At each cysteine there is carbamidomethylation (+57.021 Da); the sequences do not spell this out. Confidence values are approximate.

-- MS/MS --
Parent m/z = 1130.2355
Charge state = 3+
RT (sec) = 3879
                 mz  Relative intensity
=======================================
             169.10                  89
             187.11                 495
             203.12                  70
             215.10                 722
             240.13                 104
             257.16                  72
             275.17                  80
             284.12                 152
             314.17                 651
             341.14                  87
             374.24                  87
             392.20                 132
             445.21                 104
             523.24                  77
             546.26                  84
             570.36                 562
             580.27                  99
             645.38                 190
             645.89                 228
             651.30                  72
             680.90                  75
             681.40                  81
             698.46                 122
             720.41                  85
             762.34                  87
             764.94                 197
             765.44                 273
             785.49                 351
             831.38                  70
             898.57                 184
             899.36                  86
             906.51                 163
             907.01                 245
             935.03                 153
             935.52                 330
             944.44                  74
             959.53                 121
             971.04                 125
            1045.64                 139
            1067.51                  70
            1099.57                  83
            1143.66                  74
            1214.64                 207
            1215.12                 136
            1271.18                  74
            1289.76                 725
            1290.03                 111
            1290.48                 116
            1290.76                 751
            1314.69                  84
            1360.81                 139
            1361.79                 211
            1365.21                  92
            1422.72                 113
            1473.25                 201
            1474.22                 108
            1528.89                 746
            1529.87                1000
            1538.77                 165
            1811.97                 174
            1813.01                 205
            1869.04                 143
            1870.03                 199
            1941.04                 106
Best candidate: DVVMTDTSITEEQAGPGEPAAPFFISKPVVQK
Certainty: confident
PTMs: none; Theoretical neutral mass: 3387.6908 Da; Explained intensity: 68%; Backbone bonds with an ion: 17 of 31; Order not fixed by the main ion series: D1-V2, D6-T7, S8-A14, P16-E18, P19-A20, P22-F23, P28-V29, Q31-K32
Fragment assignments: internal-PA = 169.10 | a2 = 187.11 | b2 = 215.10 | internal-PAA = 240.13 | y2-H2O = 257.16 | y2 = 275.17 | internal-PGE = 284.12 | b3 = 314.17 | internal-GPGE = 341.14 | y3 = 374.24 | internal-PFF = 392.20 | b4 = 445.21 | b5 = 546.26 | y5 = 570.36 | y11(2+) = 645.38 | y11(2+) M+1 = 645.89 | y12(2+) = 680.90 | y12(2+) M+1 = 681.40 | y6 = 698.46 | internal-PFFISK = 720.41 | b7 = 762.34 | y14(2+) = 764.94 | y14(2+) M+1 = 765.44 | y7 = 785.49 | y8 = 898.57 | y17(2+) = 906.51 | y17(2+) M+1 = 907.01 | y18(2+) = 935.03 | b9-H2O = 944.44 | y9 = 1045.64 | y11 = 1289.76 | y11 M+1 = 1290.76 | y12 = 1360.81 | y14 = 1528.89 | y17 = 1811.97 | y18 = 1869.04 | y18 M+1 = 1870.03

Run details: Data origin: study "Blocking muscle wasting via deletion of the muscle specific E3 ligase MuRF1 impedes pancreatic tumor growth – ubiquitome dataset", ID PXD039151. Biological source: Mus musculus. Conditions of this sample: material: tibialis anterior muscle (pooled); extract: diGly (K-ε-GG) ubiquitin remnant peptide enrichment. Peptides were produced with trypsin as the protease. For these measurements the instrument was Orbitrap Fusion Lumos and fragmentation was done by HCD.